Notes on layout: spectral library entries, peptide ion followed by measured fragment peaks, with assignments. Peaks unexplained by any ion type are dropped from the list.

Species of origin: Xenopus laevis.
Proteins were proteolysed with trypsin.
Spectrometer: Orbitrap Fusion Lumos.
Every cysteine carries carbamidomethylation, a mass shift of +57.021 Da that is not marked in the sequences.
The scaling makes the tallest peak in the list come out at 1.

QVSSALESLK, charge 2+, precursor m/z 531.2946
> 129.102:0.151 [y1-H2O]
> 147.112:0.186 [y1]
> 200.139:0.652 [a2]
> 210.124:0.285 [b2-H2O]
> 211.108:0.166 [b2-NH3]
> 228.134:0.190 [b2]
> 347.228:0.310 [y3]
> 476.274:0.183 [y4]
> 522.292:0.981 [prec-H2O++]
> 589.359:0.225 [y5]
> 660.390:0.392 [y6]
> 747.422:0.324 [y7]
> 834.453:1.000 [y8]
Conf.: confident

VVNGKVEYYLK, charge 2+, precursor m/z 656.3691
> 129.102:0.504 [y1-H2O]
> 130.086:0.160 [y1-NH3]
> 136.075:0.298 [imm. Y]
> 147.113:0.453 [y1]
> 171.149:1.000 [a2]
> 186.124:0.091 [GK internal]
> 199.144:0.485 [b2]
> 242.185:0.064 [y2-H2O]
> 260.197:0.185 [y2]
> 313.186:0.113 [b3]
> 392.179:0.060 [VEY internal]
> 423.261:0.097 [y3]
> 500.273:0.089 [y8++]
> 548.785:0.067 [y9-NH3++]
> 549.290:0.078 [y9-NH3++ 13C]
> 557.301:0.592 [y9++]
> 586.318:0.115 [y4]
> 606.832:0.241 [y10++]
> 647.852:0.214 [prec-NH3++]
> 715.362:0.120 [y5]
> 726.402:0.069 [b7]
> 814.431:0.362 [y6]
> 889.478:0.144 [b8]
> 942.537:0.074 [y7]
> 999.547:0.256 [y8]
> 1052.543:0.130 [b9]
> 1096.568:0.110 [y9-NH3]
> 1113.591:0.672 [y9]
Conf.: confident